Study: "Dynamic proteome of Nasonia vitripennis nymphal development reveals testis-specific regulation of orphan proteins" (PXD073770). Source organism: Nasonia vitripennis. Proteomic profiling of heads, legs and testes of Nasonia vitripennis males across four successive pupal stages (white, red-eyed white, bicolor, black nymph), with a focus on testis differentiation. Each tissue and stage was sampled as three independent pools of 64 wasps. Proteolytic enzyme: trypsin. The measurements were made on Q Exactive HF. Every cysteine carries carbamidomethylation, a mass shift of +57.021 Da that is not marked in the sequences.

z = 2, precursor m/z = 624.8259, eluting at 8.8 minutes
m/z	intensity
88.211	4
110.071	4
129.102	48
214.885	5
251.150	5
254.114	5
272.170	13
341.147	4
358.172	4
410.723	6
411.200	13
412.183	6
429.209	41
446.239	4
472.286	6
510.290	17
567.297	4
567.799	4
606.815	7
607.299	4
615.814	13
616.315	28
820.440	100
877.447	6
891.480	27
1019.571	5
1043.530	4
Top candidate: NDKAPNHTVPR
Confidence in the match: 0.99
Lower-ranked matches: none
Intensity explained: 76%
Source protein: long-chain-fatty-acid--CoA ligase (100122465, A0A7M7H974)
Protein positions: 44-54
Protein's organism: Nasonia vitripennis
Neutral mass: 1247.637 Da
Peaks accounted for: y(7) (820.440), b(4) (429.209), precursor-17^2 (616.315), y(8) (891.480), y(9)^2 (510.290), b(4)-18 (411.200), precursor-18^2 (615.814), y(2) (272.170), b(4)-17 (412.183), y(4) (472.286), y(7)^2 (410.723), y(9) (1019.571), y(10)^2 (567.799), imm. H (110.071), y(8)^2 (446.239), b(3) (358.172), b(3)-17 (341.147)